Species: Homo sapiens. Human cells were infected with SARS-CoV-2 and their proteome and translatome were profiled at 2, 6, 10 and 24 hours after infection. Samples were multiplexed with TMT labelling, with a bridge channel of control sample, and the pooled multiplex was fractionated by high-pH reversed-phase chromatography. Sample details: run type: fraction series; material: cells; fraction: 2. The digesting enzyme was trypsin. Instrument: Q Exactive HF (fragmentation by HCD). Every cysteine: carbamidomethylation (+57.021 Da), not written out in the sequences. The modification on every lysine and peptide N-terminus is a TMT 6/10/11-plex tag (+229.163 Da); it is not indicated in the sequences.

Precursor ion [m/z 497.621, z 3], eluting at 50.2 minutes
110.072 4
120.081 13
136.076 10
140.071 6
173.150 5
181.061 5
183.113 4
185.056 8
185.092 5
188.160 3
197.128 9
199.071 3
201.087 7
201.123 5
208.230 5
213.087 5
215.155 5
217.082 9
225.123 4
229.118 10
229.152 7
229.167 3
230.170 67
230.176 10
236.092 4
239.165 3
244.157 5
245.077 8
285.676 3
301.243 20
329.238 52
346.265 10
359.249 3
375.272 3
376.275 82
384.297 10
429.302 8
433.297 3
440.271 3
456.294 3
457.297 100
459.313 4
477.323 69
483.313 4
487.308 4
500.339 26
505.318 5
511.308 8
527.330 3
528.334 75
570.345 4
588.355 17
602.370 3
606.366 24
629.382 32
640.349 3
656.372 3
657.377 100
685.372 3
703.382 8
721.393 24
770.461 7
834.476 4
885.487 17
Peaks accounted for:
376.275 y1
477.323 y2
239.165 y2^2+
606.366 y3
721.393 y4
834.476 y5
329.238 b1
457.297 b2
528.334 b3
657.377 b4
770.461 b5
885.487 b6
359.249 y1-17
459.313 y2-18
588.355 y3-18
703.382 y4-18
440.271 b2-17
511.308 b3-17
640.349 b4-17
301.243 a1
429.302 a2
500.339 a3
629.382 a4
201.087 AE internal
201.123 LD-28 internal
217.082 DE-28 internal
229.118 LD internal
245.077 DE internal
230.170 tag ion
Best match: VQAELDETK, 99%
Mods: only the fixed ones; Calculated monoisotopic mass: 1489.8394 Da; Explained intensity: 81%; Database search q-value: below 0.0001; Protein match: Synaptobrevin homolog YKT6 (YKT6, O15498); Protein's organism: Homo sapiens; Residues whose order the peaks leave open: none